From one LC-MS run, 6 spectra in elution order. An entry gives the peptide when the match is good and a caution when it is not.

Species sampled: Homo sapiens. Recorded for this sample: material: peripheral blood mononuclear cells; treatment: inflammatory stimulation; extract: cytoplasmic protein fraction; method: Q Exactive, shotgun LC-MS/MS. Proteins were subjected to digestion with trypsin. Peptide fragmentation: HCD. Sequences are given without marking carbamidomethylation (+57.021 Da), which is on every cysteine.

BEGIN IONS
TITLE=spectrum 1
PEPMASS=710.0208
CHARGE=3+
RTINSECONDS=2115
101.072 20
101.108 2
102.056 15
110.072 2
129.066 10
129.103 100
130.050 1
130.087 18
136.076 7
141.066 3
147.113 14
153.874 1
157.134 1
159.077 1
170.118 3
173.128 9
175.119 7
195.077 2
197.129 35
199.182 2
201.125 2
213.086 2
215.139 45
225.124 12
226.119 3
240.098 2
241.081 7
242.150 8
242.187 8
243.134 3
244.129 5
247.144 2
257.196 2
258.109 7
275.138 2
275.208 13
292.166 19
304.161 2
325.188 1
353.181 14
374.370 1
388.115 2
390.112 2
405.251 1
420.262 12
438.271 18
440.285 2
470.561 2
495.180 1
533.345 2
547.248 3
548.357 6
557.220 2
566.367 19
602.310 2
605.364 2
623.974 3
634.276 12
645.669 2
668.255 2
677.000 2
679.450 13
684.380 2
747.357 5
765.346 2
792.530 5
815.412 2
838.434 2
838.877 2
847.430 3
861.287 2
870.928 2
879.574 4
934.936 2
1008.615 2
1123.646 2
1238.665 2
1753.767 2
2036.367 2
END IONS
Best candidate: ELQEM[+15.9949]DKDDESLIKYKK [secure, 99%]
Explained intensity: 63% | Bond coverage: 11 of 16 | From protein: Rho GDP-dissociation inhibitor 2 (ARHGDIB, P52566)
Assignments: 147.113 -> y1; 275.208 -> y2; 438.271 -> y3; 566.367 -> y4; 679.450 -> y5; 792.530 -> y6; 879.574 -> y7; 440.285 -> y7++; 1008.615 -> y8; 1123.646 -> y9; 1238.665 -> y10; 243.134 -> b2; 129.103 -> y1-H2O; 130.087 -> y1-NH3; 257.196 -> y2-H2O; 420.262 -> y3-H2O; 548.357 -> y4-H2O; 870.928 -> y14-NH3++; 225.124 -> b2-H2O; 353.181 -> b3-H2O; 102.056 -> a1; 215.139 -> a2; 405.251 -> internal IKY; 533.345 -> internal IKYK; 101.072 -> imm(Q); 101.108 -> imm(K); 136.076 -> imm(Y)

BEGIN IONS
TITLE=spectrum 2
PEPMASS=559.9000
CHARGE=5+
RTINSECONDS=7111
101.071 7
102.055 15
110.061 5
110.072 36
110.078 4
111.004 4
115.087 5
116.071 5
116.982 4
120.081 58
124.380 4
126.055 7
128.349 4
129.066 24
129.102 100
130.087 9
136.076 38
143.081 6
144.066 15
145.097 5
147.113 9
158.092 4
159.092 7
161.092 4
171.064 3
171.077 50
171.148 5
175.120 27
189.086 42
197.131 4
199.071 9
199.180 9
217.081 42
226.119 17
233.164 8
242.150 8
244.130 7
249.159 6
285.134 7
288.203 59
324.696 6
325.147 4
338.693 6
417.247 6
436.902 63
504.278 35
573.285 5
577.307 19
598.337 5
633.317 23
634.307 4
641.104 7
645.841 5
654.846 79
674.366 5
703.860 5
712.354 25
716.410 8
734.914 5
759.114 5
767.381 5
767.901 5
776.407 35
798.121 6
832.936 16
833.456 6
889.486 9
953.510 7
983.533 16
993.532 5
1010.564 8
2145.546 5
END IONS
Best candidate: TDTSDKKLQ[+0.9840]LIKDYREKVESELR [favoured, 80%]; TDTSDKKLQLIKDYREKVESELR via the M+1 peak [outside chance, 20%]
Deamidation and a 13C precursor both add about 1 Da.
From protein: 14-3-3 protein theta (YWHAQ, P27348)
Assignments for the first candidate: 175.120 -> y1; 288.203 -> y2; 417.247 -> y3; 504.278 -> y4; 633.317 -> y5; 654.846 -> y10++; 436.902 -> y10+++; 712.354 -> y11++; 776.407 -> y12++; 832.936 -> y13++; 889.486 -> y14++; 1010.564 -> y16++; 217.081 -> b2; 158.092 -> y1-NH3; 244.130 -> y4-NH3++; 645.841 -> y10-H2O++; 703.860 -> y11-NH3++; 767.901 -> y12-NH3++; 199.071 -> b2-H2O; 189.086 -> a2; 577.307 -> internal YREK; 102.055 -> imm(E); 136.076 -> imm(Y)

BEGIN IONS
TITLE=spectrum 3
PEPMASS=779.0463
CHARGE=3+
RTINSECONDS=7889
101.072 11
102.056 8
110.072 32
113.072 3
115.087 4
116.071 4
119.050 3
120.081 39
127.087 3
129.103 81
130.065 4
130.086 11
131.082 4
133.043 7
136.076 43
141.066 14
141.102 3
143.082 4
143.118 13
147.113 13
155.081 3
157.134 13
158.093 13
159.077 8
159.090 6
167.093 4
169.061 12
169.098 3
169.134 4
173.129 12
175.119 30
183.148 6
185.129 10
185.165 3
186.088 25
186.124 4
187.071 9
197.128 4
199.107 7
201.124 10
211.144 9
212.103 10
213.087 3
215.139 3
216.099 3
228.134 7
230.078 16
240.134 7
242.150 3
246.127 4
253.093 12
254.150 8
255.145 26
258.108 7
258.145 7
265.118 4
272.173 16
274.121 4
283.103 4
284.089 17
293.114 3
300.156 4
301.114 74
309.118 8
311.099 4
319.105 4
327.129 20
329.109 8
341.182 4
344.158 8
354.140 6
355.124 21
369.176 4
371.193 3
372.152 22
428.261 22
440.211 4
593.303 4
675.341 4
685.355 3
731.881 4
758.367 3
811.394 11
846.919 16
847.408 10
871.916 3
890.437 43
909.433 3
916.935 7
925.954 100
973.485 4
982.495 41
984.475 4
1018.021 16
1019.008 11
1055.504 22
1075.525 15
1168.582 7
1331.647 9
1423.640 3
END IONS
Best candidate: ANDAIASACLYIACRQEGVPR [secure, 99%]
Explained intensity: 63% | Bond coverage: 12 of 20 | From protein: Transcription initiation factor IIB (GTF2B, Q00403)
Assignments: 175.119 -> y1; 272.173 -> y2; 186.124 -> y3++; 428.261 -> y4; 685.355 -> y6; 811.394 -> y13++; 846.919 -> y14++; 890.437 -> y15++; 925.954 -> y16++; 982.495 -> y17++; 1018.021 -> y18++; 1075.525 -> y19++; 186.088 -> b2; 301.114 -> b3; 372.152 -> b4; 255.145 -> y2-NH3; 984.475 -> y8-NH3; 1055.504 -> y9-NH3; 1168.582 -> y10-NH3; 1331.647 -> y11-NH3; 973.485 -> y17-H2O++; 169.061 -> b2-NH3; 283.103 -> b3-H2O; 284.089 -> b3-NH3; 354.140 -> b4-H2O; 355.124 -> b4-NH3; 158.093 -> a2; 344.158 -> a4; 131.082 -> internal AS-CO; 141.066 -> internal AS-H2O; 157.134 -> internal AI-CO; 159.077 -> internal AS; 169.134 -> internal VP-CO; 185.129 -> internal AI; 187.071 -> internal DA; 197.128 -> internal VP; 230.078 -> internal ND; 246.127 -> internal CL-CO; 254.150 -> internal GVP; 258.108 -> internal QE; 274.121 -> internal CL; 300.156 -> internal DAI; 319.105 -> internal SAC; 371.193 -> internal DAIA; 101.072 -> imm(Q); 102.056 -> imm(E); 133.043 -> imm(C(cam)); 136.076 -> imm(Y)

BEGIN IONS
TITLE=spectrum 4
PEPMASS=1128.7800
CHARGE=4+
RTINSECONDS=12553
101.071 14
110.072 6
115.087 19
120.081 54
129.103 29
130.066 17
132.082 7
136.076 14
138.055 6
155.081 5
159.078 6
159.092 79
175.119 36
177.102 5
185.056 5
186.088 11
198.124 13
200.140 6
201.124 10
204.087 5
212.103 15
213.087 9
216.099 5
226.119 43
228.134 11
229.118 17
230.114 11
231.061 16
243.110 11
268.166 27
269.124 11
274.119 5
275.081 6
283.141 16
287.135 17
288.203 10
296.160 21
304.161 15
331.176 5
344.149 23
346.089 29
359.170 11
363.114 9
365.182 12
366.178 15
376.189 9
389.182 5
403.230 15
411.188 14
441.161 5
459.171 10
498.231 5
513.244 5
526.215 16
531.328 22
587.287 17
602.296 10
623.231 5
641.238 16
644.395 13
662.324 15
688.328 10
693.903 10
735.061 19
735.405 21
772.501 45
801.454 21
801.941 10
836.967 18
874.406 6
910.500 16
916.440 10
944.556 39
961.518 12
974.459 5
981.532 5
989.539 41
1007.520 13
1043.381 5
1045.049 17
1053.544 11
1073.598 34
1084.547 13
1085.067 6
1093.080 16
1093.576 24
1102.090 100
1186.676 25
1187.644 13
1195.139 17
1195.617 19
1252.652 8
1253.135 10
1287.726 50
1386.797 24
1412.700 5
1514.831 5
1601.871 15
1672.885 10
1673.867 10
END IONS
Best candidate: [+42.0106]-QAIDDDCNQTGQMTAGFLDWPQGTFASQVTLEGDKLKVER [probable, 90%]
Explained intensity: 64% | Bond coverage: 18 of 39 | From protein: Electron transfer flavoprotein subunit beta (ETFB, P38117)
Assignments: 175.119 -> y1; 304.161 -> y2; 403.230 -> y3; 531.328 -> y4; 772.501 -> y6; 944.556 -> y8; 1073.598 -> y9; 1186.676 -> y10; 1287.726 -> y11; 1386.797 -> y12; 693.903 -> y12++; 1514.831 -> y13; 1601.871 -> y14; 801.454 -> y14++; 836.967 -> y15++; 910.500 -> y16++; 989.539 -> y18++; 1102.090 -> y20++; 735.061 -> y20+++; 1195.139 -> y21++; 1252.652 -> y22++; 287.135 -> y2-NH3; 1045.049 -> y19-NH3++; 1093.080 -> y20-H2O++; 1093.576 -> y20-NH3++; 159.078 -> internal TG; 186.088 -> internal GQ; 198.124 -> internal PQ-CO; 200.140 -> internal QV-CO; 201.124 -> internal VT; 212.103 -> internal QT-H2O; 216.099 -> internal SQ; 226.119 -> internal PQ; 228.134 -> internal QV; 229.118 -> internal ID; 230.114 -> internal QT; 231.061 -> internal DD; 243.110 -> internal NQ; 275.081 -> internal CN; 283.141 -> internal PQG; 346.089 -> internal DDD; 376.189 -> internal FLD; 459.171 -> internal IDDD; 602.296 -> internal PQGTFA; 101.071 -> imm(Q); 120.081 -> imm(F); 159.092 -> imm(W)

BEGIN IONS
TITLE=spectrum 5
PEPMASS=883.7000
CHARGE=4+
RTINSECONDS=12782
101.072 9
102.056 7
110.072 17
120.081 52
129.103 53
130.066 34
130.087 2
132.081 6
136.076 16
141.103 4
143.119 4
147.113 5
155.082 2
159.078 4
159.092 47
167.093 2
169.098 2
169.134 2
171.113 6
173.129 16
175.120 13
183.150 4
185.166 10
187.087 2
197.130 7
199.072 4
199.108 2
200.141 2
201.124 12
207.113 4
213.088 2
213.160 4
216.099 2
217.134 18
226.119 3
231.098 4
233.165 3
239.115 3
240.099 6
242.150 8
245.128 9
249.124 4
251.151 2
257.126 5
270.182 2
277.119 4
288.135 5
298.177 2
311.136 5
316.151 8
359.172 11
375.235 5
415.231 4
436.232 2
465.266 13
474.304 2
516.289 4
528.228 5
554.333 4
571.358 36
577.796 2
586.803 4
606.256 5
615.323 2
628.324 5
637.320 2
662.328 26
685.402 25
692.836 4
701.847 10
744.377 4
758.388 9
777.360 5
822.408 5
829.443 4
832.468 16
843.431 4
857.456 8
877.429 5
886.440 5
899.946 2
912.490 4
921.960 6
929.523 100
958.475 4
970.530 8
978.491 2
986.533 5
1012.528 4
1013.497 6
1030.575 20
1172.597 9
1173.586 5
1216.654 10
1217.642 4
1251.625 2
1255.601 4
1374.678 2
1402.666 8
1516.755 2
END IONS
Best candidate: VDKDRSGVISDTELQQALSN[+0.9840]GTWTPFNPVTVR [probable, 85%]; VDKDRSGVISDTELQQALSNGTWTPFNPVTVR via the M+1 peak [outside chance, 10%]
Explained intensity: 67% | Bond coverage: 19 of 31 | From protein: Programmed cell death protein 6 (PDCD6, O75340)
Assignments for the first candidate: 175.120 -> y1; 375.235 -> y3; 474.304 -> y4; 571.358 -> y5; 685.402 -> y6; 832.468 -> y7; 929.523 -> y8; 465.266 -> y8++; 1030.575 -> y9; 1216.654 -> y10; 758.388 -> b7; 857.456 -> b8; 970.530 -> b9; 1172.597 -> b11; 586.803 -> b11++; 637.320 -> b12++; 1402.666 -> b13; 701.847 -> b13++; 822.408 -> b15++; 886.440 -> b16++; 921.960 -> b17++; 978.491 -> b18++; 1251.625 -> b23++; 554.333 -> y5-NH3; 912.490 -> y8-NH3; 577.796 -> b11-H2O++; 628.324 -> b12-H2O++; 692.836 -> b13-H2O++; 877.429 -> b16-H2O++; 1013.497 -> b19-NH3++; 159.078 -> internal GT; 169.134 -> internal PV-CO; 171.113 -> internal TP-CO; 173.129 -> internal IS-CO; 185.166 -> internal VI-CO; 197.130 -> internal PV; 199.108 -> internal TP; 201.124 -> internal IS; 213.088 -> internal TE-H2O; 213.160 -> internal VI; 217.134 -> internal PF-CO; 231.098 -> internal TE; 242.150 -> internal LQ; 245.128 -> internal PF; 257.126 -> internal QQ; 270.182 -> internal GVI; 288.135 -> internal TW; 298.177 -> internal PVT; 316.151 -> internal ISD; 359.172 -> internal PFN; 101.072 -> imm(Q); 102.056 -> imm(E); 120.081 -> imm(F); 159.092 -> imm(W)

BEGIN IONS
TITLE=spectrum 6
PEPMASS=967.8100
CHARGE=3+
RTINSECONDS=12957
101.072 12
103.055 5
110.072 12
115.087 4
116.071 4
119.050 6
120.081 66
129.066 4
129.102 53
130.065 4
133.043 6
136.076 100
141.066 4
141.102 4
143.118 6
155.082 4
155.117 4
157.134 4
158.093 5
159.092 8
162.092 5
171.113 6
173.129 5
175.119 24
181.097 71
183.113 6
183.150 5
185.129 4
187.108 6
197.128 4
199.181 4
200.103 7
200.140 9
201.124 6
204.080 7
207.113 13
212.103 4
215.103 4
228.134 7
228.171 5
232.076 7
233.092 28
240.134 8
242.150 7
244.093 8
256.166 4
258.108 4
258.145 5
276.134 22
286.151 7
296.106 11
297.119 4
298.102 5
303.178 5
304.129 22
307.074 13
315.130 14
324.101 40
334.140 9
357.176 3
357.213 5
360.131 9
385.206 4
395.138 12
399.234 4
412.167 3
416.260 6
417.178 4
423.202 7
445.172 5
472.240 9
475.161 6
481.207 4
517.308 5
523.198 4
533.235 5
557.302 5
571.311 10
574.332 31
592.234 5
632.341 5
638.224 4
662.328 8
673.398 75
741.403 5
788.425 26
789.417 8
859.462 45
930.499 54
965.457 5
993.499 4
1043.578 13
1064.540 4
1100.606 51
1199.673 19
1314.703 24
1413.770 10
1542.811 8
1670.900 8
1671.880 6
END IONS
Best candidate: YCAQDAFFQVKEVDVGLAADVGTLQR via the M+1 peak [uncertain, 55%]; YCAQDAFFQ[+0.9840]VKEVDVGLAADVGTLQR [outside chance, 35%]
Deamidation and a 13C precursor both add about 1 Da.
From protein: Delta(3,5)-Delta(2,4)-dienoyl-CoA isomerase, mitochondrial (ECH1, Q13011)
Assignments for the first candidate: 175.119 -> y1; 303.178 -> y2; 416.260 -> y3; 517.308 -> y4; 574.332 -> y5; 673.398 -> y6; 788.425 -> y7; 859.462 -> y8; 930.499 -> y9; 1043.578 -> y10; 1100.606 -> y11; 1199.673 -> y12; 1314.703 -> y13; 1413.770 -> y14; 1542.811 -> y15; 1670.900 -> y16; 324.101 -> b2; 395.138 -> b3; 523.198 -> b4; 638.224 -> b5; 158.093 -> y1-NH3; 286.151 -> y2-NH3; 399.234 -> y3-NH3; 557.302 -> y5-NH3; 296.106 -> a2; 143.118 -> internal GL-CO; 157.134 -> internal LA-CO; 171.113 -> internal GL; 185.129 -> internal LA; 187.108 -> internal VD-CO; 200.103 -> internal AQ; 200.140 -> internal QV-CO; 204.080 -> internal CA-CO; 215.103 -> internal VD; 228.134 -> internal QV; 228.171 -> internal VK; 232.076 -> internal CA; 240.134 -> internal KE-H2O; 242.150 -> internal LQ; 244.093 -> internal QD; 256.166 -> internal LAA; 258.108 -> internal AAD; 258.145 -> internal KE; 276.134 -> internal FQ; 315.130 -> internal AQD; 334.140 -> internal DAF; 357.176 -> internal AADV; 357.213 -> internal VKE; 360.131 -> internal CAQ; 385.206 -> internal DVGL; 423.202 -> internal FFQ; 472.240 -> internal KEVD; 475.161 -> internal CAQD; 481.207 -> internal DAFF; 101.072 -> imm(Q); 120.081 -> imm(F); 133.043 -> imm(C(cam)); 136.076 -> imm(Y)